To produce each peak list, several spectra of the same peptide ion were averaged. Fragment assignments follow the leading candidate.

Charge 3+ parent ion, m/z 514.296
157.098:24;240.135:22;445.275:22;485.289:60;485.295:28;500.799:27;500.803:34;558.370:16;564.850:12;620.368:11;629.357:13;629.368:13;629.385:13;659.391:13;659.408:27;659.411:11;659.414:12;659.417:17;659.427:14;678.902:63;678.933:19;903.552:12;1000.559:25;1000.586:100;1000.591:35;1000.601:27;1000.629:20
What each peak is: 445.275 y4 | 558.370 y5 | 659.408 y6 | 903.552 y8 | 1000.586 y9 | 500.799 y9^2 | 564.850 y10^2 | 629.368 y11^2 | 678.902 y12^2 | 485.289 y13^3 | 620.368 y11-H2O^2 | 157.098 a2
Hits:
- SPVEKPPFTLGQIK, probability 99%
Mods: none | Backbone bonds with an ion: 9 of 13 | Residues the ladder does not order: P7-F8, G11-K14

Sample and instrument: Species: Zea mays. Fragmentation | CID.